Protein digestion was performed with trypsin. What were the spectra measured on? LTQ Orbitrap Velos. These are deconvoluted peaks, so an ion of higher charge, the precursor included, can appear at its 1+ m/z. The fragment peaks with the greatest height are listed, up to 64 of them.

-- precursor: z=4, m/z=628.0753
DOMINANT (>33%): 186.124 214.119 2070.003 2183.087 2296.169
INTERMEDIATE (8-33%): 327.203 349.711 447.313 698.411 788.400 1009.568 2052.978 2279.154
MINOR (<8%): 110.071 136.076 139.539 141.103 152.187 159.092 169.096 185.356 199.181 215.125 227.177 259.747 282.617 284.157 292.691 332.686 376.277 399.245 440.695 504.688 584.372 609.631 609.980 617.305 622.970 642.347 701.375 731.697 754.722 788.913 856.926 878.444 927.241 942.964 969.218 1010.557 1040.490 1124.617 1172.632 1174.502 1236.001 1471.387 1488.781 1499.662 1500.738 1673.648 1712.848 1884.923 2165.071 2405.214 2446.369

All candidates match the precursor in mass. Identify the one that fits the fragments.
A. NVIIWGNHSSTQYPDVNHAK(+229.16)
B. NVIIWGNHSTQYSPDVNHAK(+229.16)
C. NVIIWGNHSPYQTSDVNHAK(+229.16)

Option A. Matched b and y ions by option: 21 for A, 19 for B and 17 for C.

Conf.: 99%
Labelled peaks: 376.277 is y1; 447.313 is y2; 584.372 is y3; 292.691 is y3 2+; 698.411 is y4; 349.711 is y4 2+; 399.245 is y5 2+; 1009.568 is y7; 1172.632 is y8; 701.375 is y10 2+; 1488.781 is y11; 788.400 is y12 2+; 1712.848 is y13; 856.926 is y13 2+; 609.631 is y14 3+; 2070.003 is y16; 2183.087 is y17; 2296.169 is y18; 214.119 is b2; 327.203 is b3; 1500.738 is b13; 2052.978 is y16-NH3; 2165.071 is y17-H2O; 2279.154 is y18-NH3; 186.124 is a2; 199.181 is internal II-CO; 227.177 is internal II; 110.071 is imm(H); 136.076 is imm(Y); 159.092 is imm(W)